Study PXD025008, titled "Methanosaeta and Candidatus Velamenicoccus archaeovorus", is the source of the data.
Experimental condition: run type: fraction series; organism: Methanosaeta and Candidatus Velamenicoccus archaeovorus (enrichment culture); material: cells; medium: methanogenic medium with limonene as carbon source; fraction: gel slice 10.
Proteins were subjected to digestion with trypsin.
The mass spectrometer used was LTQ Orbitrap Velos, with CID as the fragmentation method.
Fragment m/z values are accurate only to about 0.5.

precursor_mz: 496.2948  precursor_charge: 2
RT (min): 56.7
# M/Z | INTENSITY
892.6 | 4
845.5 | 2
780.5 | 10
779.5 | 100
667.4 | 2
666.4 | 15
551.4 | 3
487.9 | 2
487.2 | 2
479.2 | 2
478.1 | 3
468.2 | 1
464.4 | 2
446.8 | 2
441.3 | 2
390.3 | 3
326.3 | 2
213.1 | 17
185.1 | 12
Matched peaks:
* 551.4 = y5
* 666.4 = y6 +D
* 779.5 = y7 +L
* 390.3 = y7++
* 892.6 = y8 +L
* 213.1 = b2 +VL
* 326.3 = b3 +L
* 441.3 = b4 +D
* 845.5 = b8
* 185.1 = a2
* 667.4 = y6 iso1
* 780.5 = y7 iso1
Best candidate: VLLDSFGIK
Confidence: almost certain
Mods: none
Formula: C47H78N10O13
Theoretical neutral mass: 990.5750 Da
Precursor error: +0.1 ppm
Explained intensity: 93%
Backbone bonds with an ion: 5 of 8
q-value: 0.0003
Measured neutral mass: 990.575 Da